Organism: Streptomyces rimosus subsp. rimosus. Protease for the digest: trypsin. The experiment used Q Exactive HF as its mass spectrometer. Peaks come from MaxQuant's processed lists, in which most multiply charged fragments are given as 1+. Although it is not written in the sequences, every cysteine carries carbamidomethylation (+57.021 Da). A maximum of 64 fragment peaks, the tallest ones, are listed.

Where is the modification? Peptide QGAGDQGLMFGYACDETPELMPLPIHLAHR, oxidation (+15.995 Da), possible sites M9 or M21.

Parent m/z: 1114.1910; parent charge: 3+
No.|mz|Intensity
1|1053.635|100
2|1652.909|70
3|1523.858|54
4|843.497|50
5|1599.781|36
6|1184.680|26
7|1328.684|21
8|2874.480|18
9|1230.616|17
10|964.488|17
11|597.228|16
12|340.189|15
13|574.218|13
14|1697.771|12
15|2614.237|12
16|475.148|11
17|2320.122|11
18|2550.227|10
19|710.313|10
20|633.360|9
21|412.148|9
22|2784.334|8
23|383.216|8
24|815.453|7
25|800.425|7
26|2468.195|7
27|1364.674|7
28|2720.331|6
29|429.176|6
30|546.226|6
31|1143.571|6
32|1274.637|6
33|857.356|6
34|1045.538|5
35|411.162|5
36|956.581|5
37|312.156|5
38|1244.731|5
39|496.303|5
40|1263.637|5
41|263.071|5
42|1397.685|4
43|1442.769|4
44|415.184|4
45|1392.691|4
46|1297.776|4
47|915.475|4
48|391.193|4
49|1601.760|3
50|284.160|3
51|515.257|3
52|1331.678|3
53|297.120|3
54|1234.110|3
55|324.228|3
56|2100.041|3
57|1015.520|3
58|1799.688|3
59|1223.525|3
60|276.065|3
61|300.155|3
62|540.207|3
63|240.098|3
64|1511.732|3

Placement on M9 fits y10 at 1184.680, y13 at 1523.858 and y20 at 2320.122; placement on M21 does not. The modification resides on M9; written in full, QGAGDQGLM(ox)FGYACDETPELMPLPIHLAHR.

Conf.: 99%
Peak annotations:
383.216  y3
496.303  y4
633.360  y5
843.497  y7
956.581  y8
1053.635  y9
1184.680  y10
1297.776  y11
1523.858  y13
2100.041  y18
2320.122  y20
1234.110  y21^2
2614.237  y22
2784.334  y24
1392.691  y24^2
429.176  b5
2550.227  y22-CH4SO
2720.331  y24-CH4SO
240.098  b3-NH3
297.120  b4-NH3
411.162  b5-H2O
412.148  b5-NH3
540.207  b6-NH3
597.228  b7-NH3
710.313  b8-NH3
857.356  b9-NH3
1223.525  b12-H2O
1799.688  b17-H2O
276.065  int. CD
324.228  int. LPI
340.189  int. PEL